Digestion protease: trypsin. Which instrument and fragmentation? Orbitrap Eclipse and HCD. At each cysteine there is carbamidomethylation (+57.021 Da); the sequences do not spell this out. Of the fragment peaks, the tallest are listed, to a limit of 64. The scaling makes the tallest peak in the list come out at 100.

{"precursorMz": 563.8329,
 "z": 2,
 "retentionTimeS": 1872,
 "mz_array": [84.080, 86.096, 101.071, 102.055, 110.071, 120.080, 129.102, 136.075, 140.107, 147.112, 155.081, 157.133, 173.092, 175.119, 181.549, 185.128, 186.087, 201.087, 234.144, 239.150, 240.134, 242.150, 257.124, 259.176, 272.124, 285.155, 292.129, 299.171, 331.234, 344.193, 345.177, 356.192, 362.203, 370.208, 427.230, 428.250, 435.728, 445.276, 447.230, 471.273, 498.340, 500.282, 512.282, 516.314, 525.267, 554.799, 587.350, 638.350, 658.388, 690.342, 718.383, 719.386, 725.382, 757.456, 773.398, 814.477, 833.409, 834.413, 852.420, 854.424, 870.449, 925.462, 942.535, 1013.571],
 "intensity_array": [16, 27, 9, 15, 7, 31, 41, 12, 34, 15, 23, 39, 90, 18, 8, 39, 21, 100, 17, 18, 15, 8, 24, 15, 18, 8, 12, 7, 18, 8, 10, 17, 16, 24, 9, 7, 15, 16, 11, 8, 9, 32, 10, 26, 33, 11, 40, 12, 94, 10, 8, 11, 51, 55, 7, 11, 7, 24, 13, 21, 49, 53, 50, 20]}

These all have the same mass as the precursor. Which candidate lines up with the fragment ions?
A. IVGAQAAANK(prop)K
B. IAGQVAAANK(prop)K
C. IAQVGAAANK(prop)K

Pick B, IAGQVAAANK(prop)K. Tally of matched b and y ions: 7 for A, 12 for B and 10 for C.

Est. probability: 90%
Fragment matches: y(1)+ at 147.11; y(2)+ at 331.23; y(3)+ at 445.28; y(4)+ at 516.31; y(5)+ at 587.35; y(6)+ at 658.39; y(7)+ at 757.46; y(9)+ at 942.54; y(10)+ at 1013.57; b(2)+ at 185.13; b(3)+ at 242.15; b(4)+ at 370.21; y(1)-H2O+ at 129.10; y(3)-NH3+ at 428.25; a(2)+ at 157.13; AGQ internal at 257.12; GQV internal at 285.16; QVA internal at 299.17; AGQV internal at 356.19; imm K-NH3 at 84.08; imm L/I at 86.10; imm Q at 101.07